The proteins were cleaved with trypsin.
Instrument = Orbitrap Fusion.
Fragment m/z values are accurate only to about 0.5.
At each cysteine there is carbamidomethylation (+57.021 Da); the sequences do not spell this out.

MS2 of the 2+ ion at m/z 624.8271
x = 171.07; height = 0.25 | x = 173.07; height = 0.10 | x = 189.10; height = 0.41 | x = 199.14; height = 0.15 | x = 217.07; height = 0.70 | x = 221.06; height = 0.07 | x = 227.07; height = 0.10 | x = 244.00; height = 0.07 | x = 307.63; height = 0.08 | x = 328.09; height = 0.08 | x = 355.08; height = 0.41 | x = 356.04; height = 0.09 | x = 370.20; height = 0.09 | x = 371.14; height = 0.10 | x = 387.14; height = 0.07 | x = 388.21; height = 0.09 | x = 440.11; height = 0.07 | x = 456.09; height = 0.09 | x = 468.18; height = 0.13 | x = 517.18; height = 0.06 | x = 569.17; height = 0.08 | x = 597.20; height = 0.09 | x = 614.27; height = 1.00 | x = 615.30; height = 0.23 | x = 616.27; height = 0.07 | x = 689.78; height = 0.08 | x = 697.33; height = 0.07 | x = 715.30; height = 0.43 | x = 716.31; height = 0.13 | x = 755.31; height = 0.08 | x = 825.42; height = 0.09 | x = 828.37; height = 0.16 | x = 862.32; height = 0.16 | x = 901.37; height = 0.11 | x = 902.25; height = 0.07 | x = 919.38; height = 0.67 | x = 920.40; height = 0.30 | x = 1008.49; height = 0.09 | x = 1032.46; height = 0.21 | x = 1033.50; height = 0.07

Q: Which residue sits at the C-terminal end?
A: Residue: lysine (K).

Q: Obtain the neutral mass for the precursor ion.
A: 1247.640 Da, calculated as (m/z − 1.00728) × 2.

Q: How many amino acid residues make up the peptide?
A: A total of 11 residues.

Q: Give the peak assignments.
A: 388.21 = y(3) +QLK, 517.18 = y(4) +E, 614.27 = y(5) +P, 307.63 = y(5)^2, 715.30 = y(6) +T, 862.32 = y(7) +F, 919.38 = y(8) +G, 1032.46 = y(9) +I, 217.07 = b(2) +SE, 387.14 = b(4) +IG, 370.20 = y(3)-18, 371.14 = y(3)-17, 597.20 = y(5)-17, 697.33 = y(6)-18, 901.37 = y(8)-18, 189.10 = a(2), 615.30 = y(5) iso1, 716.31 = y(6) iso1, 902.25 = y(8)-18 iso1, 920.40 = y(8) iso1, 1033.50 = y(9) iso1

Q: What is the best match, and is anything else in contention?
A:
1) SEIGFTPEQLK, probability 0.99

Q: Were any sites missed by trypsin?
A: None.

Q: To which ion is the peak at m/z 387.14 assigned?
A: The identity of the m/z 387.14 peak is b(4): the first 4 residues (SEIG), charge 1+.

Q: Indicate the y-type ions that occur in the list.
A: y3, y4, y5, y6, y7, y8 and y9.

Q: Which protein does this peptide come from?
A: Peptidase M61 (Tery_1038, Q117B4), residues 431 to 441.